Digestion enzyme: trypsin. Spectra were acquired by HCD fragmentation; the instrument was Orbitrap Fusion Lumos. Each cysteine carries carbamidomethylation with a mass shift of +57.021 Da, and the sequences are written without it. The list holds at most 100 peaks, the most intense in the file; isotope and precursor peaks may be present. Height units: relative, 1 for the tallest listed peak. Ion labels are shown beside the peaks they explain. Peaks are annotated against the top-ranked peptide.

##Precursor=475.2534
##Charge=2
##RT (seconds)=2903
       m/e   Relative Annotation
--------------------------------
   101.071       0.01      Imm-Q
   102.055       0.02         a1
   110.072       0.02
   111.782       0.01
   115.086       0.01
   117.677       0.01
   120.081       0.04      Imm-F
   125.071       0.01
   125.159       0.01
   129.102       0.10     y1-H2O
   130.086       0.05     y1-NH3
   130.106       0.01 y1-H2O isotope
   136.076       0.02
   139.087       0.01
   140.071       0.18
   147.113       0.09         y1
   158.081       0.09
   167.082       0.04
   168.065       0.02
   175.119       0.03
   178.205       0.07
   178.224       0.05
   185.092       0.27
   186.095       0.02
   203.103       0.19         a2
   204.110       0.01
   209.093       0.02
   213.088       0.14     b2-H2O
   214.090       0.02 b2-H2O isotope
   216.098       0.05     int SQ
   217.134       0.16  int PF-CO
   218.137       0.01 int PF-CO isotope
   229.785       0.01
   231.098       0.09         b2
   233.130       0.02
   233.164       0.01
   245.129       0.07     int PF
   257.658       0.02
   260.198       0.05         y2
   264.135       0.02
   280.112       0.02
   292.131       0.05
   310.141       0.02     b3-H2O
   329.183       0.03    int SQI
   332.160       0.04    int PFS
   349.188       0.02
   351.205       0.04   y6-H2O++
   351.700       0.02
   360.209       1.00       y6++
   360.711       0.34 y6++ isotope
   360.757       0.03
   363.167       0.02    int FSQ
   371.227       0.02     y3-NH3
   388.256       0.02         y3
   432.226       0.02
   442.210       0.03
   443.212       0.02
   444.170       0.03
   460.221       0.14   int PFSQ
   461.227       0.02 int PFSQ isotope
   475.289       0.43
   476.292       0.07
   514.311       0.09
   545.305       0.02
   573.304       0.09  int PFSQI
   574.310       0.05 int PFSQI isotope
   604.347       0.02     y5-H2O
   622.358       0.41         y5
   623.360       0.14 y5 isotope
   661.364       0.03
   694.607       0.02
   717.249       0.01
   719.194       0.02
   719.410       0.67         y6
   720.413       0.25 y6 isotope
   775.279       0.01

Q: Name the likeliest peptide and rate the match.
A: ETPFSQIK
Match confidence: 0.98

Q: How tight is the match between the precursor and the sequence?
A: Calculated m/z: 475.2531; error: +0.6 ppm.

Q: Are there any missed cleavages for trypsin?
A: Missed cleavages: none.

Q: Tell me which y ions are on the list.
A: y1, y2, y3, y5 and y6.